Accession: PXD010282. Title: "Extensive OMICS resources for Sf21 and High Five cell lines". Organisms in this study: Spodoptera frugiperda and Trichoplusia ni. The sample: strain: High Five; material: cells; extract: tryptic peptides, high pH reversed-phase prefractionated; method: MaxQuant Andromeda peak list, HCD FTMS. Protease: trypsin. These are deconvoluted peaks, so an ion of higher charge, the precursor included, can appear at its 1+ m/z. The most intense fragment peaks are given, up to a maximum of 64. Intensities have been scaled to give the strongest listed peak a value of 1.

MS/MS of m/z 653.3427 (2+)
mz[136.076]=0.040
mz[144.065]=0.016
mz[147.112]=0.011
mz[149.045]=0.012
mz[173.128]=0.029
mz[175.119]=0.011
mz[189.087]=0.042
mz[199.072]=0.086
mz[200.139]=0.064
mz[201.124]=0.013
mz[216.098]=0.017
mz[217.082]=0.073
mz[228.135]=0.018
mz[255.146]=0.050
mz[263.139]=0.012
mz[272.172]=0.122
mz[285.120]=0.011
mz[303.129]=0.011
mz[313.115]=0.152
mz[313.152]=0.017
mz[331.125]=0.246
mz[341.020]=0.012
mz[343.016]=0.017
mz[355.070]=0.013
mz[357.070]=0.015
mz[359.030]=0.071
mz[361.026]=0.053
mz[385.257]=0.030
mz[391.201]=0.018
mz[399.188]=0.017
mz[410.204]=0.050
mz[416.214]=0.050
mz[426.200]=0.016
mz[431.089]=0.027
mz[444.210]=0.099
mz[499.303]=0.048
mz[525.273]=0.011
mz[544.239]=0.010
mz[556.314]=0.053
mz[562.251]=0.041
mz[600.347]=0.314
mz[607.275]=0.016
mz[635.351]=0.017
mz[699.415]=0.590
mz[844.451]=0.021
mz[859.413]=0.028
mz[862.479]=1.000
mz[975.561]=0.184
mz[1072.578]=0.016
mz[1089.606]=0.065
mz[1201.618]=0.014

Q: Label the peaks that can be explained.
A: 136.08 imm. Y | 173.13 int VT-28 | 175.12 y1 | 189.09 a2 | 199.07 b2-18 | 200.14 int NL-28 | 201.12 int VT | 216.10 int TN | 217.08 b2 | 228.14 int NL | 255.15 y2-17 | 263.14 int YV | 272.17 y2 | 303.13 a3 | 313.12 b3-18 | 331.13 b3 | 385.26 y3 | 416.21 a4 | 426.20 b4-18 | 444.21 b4 | 499.30 y4 | 600.35 y5 | 607.28 b5 | 699.42 y6 | 862.48 y7 | 975.56 y8 | 1072.58 y9-17 | 1089.61 y9

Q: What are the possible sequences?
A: DTNLYVTNLPR - 0.99

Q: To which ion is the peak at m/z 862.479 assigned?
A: mz=862.479; ion=y7; description=the last 7 residues (YVTNLPR), charge 1+

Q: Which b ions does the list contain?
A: b2, b3, b4 and b5.

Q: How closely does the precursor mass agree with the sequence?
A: Theory gives m/z 653.3435; the error is then -1.2 ppm.

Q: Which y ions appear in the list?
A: y1, y2, y3, y4, y5, y6, y7, y8 and y9.